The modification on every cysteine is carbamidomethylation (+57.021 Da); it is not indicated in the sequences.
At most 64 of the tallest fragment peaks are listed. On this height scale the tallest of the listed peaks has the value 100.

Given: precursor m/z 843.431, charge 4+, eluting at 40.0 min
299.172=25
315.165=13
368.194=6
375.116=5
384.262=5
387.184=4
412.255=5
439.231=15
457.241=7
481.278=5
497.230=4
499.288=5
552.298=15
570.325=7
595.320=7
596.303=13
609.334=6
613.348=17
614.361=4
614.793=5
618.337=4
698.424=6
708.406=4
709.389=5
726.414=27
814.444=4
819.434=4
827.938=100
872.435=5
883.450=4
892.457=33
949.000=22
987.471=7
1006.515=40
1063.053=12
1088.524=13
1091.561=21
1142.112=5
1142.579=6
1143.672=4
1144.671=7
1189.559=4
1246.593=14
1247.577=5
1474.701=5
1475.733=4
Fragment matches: GSDD internal (375.116); TGLD internal (387.184); y15^3 (552.298); b12-H2O^2 (614.793); y6 (618.337); y15-NH3^2 (819.434); y15^2 (827.938); b8 (872.435); y16-H2O^2 (883.450); y16^2 (892.457); y17^2 (949.000); b9 (987.471); y18^2 (1006.515); y19^2 (1063.053); b10 (1088.524); y20^2 (1091.561); b11 (1189.559); b12 (1246.593); b14 (1474.701)
Top hit: ERTLIGSDDTTGLDLEPVQRPSKDEAMAAVR
Match probability: 0.90
PTMs: none
Share of listed intensity explained: 59%
Bonds covered: 10 of 30
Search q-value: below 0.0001
Species: Caulobacter vibrioides
Measured neutral mass: 3369.695 Da

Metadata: The sample originates from Caulobacter vibrioides. The protein sample was treated with trypsin for digestion. Spectra were acquired by HCD fragmentation; the instrument was Q Exactive Plus.